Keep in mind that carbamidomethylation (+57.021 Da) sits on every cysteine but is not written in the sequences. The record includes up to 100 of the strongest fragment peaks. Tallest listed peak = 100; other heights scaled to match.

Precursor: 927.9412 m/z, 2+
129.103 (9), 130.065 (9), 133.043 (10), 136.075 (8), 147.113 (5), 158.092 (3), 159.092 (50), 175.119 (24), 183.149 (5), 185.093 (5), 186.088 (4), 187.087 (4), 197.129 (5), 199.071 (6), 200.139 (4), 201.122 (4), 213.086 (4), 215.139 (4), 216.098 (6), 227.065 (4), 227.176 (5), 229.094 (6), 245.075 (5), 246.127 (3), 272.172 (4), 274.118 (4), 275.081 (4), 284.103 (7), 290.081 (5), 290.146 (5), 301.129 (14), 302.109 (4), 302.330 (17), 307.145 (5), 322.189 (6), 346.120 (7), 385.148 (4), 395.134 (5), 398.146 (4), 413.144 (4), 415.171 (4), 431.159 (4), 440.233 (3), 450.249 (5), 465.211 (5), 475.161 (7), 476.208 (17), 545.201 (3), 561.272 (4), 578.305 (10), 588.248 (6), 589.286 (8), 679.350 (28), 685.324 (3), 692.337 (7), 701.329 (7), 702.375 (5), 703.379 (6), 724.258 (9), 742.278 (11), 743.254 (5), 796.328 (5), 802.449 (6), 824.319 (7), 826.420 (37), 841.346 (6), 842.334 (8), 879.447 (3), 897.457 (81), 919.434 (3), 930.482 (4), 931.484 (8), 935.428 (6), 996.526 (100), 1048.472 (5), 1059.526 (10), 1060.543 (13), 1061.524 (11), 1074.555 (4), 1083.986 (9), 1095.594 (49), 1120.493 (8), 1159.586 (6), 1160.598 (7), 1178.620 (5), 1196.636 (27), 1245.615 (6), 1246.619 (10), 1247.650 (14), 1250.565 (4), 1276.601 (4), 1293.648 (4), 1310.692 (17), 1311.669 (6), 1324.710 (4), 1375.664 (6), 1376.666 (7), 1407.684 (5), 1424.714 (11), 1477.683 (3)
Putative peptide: EDWNNTVVAFTQQFR, 0.99
Modified residues: none | Molecular formula: C83H119N23O26 | Calculated mass: 1853.8697 Da | Intensity explained: 57% | Bonds covered: 13 of 14 | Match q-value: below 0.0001 | Neutral mass: 1853.868 Da | Residues whose order the peaks leave open: E1-D2
Peak labels: 158.092 is y1-NH3 | 159.092 is imm(W) | 175.119 is y1 | 201.122 is internal TV | 216.098 is internal NT | 227.065 is b2-H2O | 229.094 is internal NN | 245.075 is b2 | 301.129 is internal WN | 322.189 is y2 | 413.144 is b3-H2O | 415.171 is internal WNN | 431.159 is b3 | 440.233 is y7-H2O++ | 450.249 is y3 | 545.201 is b4 | 561.272 is y4-NH3 | 578.305 is y4 | 679.350 is y5 | 742.278 is b6-H2O | 743.254 is b6-NH3 | 826.420 is y6 | 841.346 is b7-H2O | 842.334 is b7-NH3 | 879.447 is y7-H2O | 897.457 is y7 | 919.434 is prec-NH3++ | 996.526 is y8 | 1095.594 is y9 | 1178.620 is y10-H2O | 1196.636 is y10 | 1293.648 is y11-NH3 | 1310.692 is y11 | 1407.684 is y12-NH3 | 1424.714 is y12

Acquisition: The sample comes from Giardia duodenalis assemblage B. Sample details: strain: WBC6; material: trophozoites; genotype: wild type (untransfected); medium: modified TYI-S-33. Proteins were subjected to digestion with trypsin. The mass spectrometer used was Q Exactive HF, with HCD as the fragmentation method.